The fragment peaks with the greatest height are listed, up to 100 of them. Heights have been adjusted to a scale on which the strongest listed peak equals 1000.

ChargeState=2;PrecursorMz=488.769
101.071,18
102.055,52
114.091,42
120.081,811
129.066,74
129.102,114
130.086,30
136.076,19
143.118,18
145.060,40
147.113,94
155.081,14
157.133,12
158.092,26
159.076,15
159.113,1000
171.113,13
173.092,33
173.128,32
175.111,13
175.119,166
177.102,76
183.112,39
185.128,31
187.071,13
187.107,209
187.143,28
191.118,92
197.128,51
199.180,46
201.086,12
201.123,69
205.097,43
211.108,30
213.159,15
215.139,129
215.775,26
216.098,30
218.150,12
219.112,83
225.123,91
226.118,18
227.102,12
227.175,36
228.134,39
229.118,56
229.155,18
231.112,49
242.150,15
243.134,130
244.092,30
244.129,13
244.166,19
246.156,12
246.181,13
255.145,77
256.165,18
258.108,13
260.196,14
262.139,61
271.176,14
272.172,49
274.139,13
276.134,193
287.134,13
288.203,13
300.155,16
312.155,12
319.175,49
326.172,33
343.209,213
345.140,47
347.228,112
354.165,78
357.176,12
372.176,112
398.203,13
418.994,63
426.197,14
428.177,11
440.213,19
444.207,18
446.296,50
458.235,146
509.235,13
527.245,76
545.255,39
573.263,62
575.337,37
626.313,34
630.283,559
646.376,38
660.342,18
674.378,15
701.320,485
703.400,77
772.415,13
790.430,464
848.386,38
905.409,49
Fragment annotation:
159.113 a2
790.430 y8
187.107 b2
129.102 y1-H2O
347.228 y3
147.113 y1
703.400 y7
102.055 Imm-E
446.296 y4
345.140 internal SGAE
646.376 y6
575.337 y5
130.086 y1-NH3
216.098 internal SGA
229.155 y2-NH3
226.118 internal VSG-H2O
300.155 internal AEV
258.108 internal GAE
772.415 y8-H2O
246.181 y2
274.139 b3
244.129 internal VSG
357.176 internal GAEV
Suggested sequence: SVSGAEVTVK
Confidence in the match: 99%
PTMs: none | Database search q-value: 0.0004 | Neutral mass: 975.523 Da

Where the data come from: Protein cleavage by trypsin. Instrument of acquisition: Q Exactive HF.